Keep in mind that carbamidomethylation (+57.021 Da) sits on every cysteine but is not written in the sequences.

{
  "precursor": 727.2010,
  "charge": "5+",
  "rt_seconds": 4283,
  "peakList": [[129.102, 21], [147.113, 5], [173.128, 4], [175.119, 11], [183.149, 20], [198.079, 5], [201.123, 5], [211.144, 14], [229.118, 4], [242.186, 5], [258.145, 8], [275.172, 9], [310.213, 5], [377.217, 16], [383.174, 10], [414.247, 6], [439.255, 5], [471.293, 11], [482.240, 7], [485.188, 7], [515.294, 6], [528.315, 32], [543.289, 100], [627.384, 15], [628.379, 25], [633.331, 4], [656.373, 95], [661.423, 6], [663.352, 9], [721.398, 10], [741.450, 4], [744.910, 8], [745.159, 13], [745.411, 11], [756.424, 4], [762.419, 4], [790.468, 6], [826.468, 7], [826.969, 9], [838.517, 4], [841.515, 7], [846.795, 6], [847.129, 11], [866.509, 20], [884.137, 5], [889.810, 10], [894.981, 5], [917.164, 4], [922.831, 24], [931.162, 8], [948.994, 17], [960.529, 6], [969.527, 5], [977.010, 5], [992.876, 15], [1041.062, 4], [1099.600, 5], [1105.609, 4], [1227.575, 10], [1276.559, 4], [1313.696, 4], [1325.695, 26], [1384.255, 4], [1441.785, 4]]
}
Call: RSLGEIPIVESEIKKEAGELKPEEEITVGPVQK
Estimated confidence: 0.99
Mods: none
Theoretical neutral mass: 3630.9720 Da
Explained intensity: 76%
Bond coverage: 17 of 32
Protein: Coatomer subunit beta (COPB1, P53618)
Protein positions: 481-513
Order not shown by the fragments: R1-G4, S11-K14, E16-K21, P22-E23, I26-T27, P30-V31
Annotated peaks:
* 129.102 = y1-H2O
* 147.113 = y1
* 173.128 = int(SL-CO)
* 183.149 = int(IP-CO)
* 201.123 = int(SL)
* 211.144 = int(IP)
* 229.118 = int(VE)
* 242.186 = int(IK)
* 258.145 = y2-NH3
* 275.172 = y2
* 310.213 = int(PIV)
* 377.217 = b7 2+
* 414.247 = b4
* 439.255 = int(PIVE)
* 471.293 = y4
* 485.188 = int(PEEE)
* 515.294 = a5
* 528.315 = y5
* 543.289 = b5
* 627.384 = y6
* 628.379 = a6
* 656.373 = b6
* 663.352 = y12 2+
* 838.517 = a8
* 841.515 = y8
* 846.795 = y23 3+
* 847.129 = y23 3+ isotope
* 866.509 = b8
* 889.810 = y24 3+
* 922.831 = y25 3+
* 931.162 = b25 3+
* 960.529 = y26 3+
* 977.010 = y18 2+
* 992.876 = y27 3+
* 1041.062 = y19 2+
* 1099.600 = y10
* 1325.695 = y12

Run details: This one is from Homo sapiens. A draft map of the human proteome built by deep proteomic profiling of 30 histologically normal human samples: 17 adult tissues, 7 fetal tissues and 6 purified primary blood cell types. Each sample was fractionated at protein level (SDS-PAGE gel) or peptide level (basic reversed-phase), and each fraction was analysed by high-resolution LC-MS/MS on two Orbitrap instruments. Experimental condition: clinical group: histologically normal; time: fetal; material: gut; extract: basic reversed-phase peptide fractionation; method: basic reversed-phase fractionation, LTQ Orbitrap Elite; fraction: 06. Cleaved with trypsin. The technique used to fragment the peptides was HCD.